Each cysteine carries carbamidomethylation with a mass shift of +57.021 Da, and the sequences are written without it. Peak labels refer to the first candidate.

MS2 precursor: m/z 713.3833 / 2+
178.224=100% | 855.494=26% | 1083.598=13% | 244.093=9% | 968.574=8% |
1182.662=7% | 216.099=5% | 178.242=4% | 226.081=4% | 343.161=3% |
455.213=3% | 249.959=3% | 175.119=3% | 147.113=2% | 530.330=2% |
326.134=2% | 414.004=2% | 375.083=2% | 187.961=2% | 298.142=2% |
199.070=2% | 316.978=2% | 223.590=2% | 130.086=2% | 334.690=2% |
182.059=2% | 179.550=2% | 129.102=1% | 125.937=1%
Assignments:
175.119	y1
530.330	y4
855.494	y7
968.574	y8
1083.598	y9
1182.662	y10
244.093	b2
343.161	b3
226.081	b2-H2O
326.134	b3-NH3
216.099	a2
455.213	internal PVEE
Putative IDs:
  NEVDLPVEELLR (confidence 99%)
Modified residues: none | Chemical formula: C62H104N16O22 | Mass error: +0.7 ppm | Intensity explained: 39% | Observed mass: 1424.752 Da | Residues whose order the peaks leave open: N1-E2, P6-E8, E9-L11

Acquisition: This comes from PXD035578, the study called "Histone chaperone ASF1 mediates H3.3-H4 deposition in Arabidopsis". The material is from Arabidopsis thaliana. The study asks whether the Arabidopsis histone chaperone ASF1 works with the HIRA (H3.3) or CAF-1 (H3.1) deposition pathway. Immunoprecipitation-mass spectrometry of tagged ASF1A and ASF1B from inflorescences identified interacting proteins, alongside genetic, chromatin and transcriptomic analyses of asf1 mutants. Recorded for this sample: strain: Col-0; method: IP-MS, 140 min gradient, Orbitrap. Digestion protease: trypsin. The peptide ions were fragmented by HCD.